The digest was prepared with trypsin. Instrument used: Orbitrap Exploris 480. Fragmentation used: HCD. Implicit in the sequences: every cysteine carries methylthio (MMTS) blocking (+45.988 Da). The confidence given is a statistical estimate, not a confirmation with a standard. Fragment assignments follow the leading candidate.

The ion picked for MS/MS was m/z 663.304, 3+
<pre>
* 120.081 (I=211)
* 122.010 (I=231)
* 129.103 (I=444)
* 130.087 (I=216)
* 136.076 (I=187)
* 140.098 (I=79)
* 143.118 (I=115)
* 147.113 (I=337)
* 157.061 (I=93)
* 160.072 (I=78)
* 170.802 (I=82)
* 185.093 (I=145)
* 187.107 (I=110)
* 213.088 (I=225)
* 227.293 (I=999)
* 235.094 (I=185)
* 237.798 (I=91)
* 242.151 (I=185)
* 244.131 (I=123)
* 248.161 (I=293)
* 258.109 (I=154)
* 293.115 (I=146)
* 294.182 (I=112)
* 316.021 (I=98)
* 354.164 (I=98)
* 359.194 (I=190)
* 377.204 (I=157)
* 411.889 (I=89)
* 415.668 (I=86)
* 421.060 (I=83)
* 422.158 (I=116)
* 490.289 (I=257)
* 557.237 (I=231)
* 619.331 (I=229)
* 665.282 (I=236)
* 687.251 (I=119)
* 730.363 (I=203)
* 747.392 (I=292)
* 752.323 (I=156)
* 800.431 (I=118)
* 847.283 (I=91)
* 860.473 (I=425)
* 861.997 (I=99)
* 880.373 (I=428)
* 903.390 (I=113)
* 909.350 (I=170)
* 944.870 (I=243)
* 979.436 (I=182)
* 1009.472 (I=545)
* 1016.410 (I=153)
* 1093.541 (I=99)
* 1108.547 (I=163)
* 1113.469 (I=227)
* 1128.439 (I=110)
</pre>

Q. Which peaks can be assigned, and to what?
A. y1 at 147.113 | y2 at 248.161 | y3 at 377.204 | y4 at 490.289 | y5 at 619.331 | y6 at 747.392 | y7 at 860.473 | y8 at 1009.472 | y9 at 1108.547 | b2 at 244.131 | b5 at 665.282 | b7 at 880.373 | b8 at 979.436 | b9 at 1128.439 | y1-18 at 129.103 | y1-17 at 130.087 | y3-18 at 359.194 | y6-17 at 730.363 | int. LQ at 242.151 | int. QE at 258.109 | int. YE at 293.115 | int. YEE at 422.158 | imm Y at 136.076

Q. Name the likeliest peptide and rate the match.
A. {"DKYEESQVCLQEIETK": "very strong"}